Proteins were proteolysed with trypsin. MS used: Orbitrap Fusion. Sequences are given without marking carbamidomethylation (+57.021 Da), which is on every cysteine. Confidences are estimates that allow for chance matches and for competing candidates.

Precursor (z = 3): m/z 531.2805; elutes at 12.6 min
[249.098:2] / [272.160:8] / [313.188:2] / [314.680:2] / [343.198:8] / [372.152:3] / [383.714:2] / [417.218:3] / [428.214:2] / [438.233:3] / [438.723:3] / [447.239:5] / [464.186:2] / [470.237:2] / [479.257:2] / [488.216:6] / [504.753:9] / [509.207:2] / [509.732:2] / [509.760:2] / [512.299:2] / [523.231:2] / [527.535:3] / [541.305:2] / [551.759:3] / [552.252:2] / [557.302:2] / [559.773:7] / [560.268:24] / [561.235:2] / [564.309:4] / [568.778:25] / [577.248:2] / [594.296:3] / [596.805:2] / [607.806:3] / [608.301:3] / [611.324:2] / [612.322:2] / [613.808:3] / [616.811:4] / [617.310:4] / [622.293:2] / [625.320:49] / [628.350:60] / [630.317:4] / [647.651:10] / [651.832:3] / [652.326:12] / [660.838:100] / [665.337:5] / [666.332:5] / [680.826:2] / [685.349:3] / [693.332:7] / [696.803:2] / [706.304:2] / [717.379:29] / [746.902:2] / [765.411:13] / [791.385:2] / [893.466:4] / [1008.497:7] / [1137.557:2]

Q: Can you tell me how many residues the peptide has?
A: The peptide has 14 residues.

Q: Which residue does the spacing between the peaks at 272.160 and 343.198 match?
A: The separation is 71.038, consistent with alanine (A) at residue mass 71.037.

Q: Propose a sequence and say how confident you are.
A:
1. SAIALQDQHPNKNR [99%]

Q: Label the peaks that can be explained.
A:
- 628.350: y5
- 314.680: y5^2
- 765.411: y6
- 893.466: y7
- 447.239: y7^2
- 1008.497: y8
- 504.753: y8^2
- 568.778: y9^2
- 625.320: y10^2
- 660.838: y11^2
- 717.379: y12^2
- 272.160: b3
- 343.198: b4
- 611.324: y5-NH3
- 438.723: y7-NH3^2
- 559.773: y9-H2O^2
- 560.268: y9-NH3^2
- 616.811: y10-NH3^2
- 651.832: y11-H2O^2
- 652.326: y11-NH3^2
- 313.188: internal-ALQ
- 372.152: internal-QDQ
- 428.214: internal-ALQD
- 509.207: internal-QDQH
- 617.310: y10-NH3^2 13C

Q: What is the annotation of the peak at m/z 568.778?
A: Ion y9^2 is the peak at m/z 568.778: the last 9 residues (QDQHPNKNR), charge 2+.